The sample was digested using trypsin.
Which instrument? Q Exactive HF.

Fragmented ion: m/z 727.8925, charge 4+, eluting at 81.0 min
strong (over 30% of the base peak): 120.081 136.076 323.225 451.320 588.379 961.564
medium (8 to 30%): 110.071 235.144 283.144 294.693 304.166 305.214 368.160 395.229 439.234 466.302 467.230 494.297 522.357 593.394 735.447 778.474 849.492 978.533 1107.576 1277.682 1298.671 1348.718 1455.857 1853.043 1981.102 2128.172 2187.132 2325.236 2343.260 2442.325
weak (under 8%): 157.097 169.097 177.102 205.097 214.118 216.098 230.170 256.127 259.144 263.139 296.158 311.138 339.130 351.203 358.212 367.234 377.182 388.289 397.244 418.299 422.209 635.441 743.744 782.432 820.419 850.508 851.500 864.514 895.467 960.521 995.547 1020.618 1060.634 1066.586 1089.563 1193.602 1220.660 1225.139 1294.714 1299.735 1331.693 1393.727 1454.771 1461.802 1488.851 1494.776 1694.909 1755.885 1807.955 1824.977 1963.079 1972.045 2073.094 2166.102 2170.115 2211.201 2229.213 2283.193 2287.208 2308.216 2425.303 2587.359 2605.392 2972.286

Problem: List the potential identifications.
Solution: (tmtpro)-VGFYVNTFQSIAGLEENFHK(tmtpro), 99%

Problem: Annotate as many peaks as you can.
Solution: 120.081 [immonium F] | 451.320 [y1] | 136.076 [immonium Y] | 588.379 [y2] | 1277.682 [y8] | 1348.718 [y9] | 294.693 [y2²⁺] | 735.447 [y3] | 110.071 [immonium H] | 978.533 [y5] | 1107.576 [y6] | 368.160 [int GFY] | 849.492 [y4] | 305.214 [tag ion] | 467.230 [int GFYV] | 1454.771 [precursor²⁺] | 1220.660 [y7] | 1461.802 [y10] | 960.521 [y5-H2O] | 1089.563 [y6-H2O] | 1331.693 [y9-NH3] | 377.182 [int YVN]

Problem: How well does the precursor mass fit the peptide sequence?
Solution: The m/z calculates to 727.8927, so the error is -0.3 ppm.

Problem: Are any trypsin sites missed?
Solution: Zero missed sites.

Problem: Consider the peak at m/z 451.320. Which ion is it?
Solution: The m/z 451.320 peak is y1, meaning the last residue (K), charge 1+.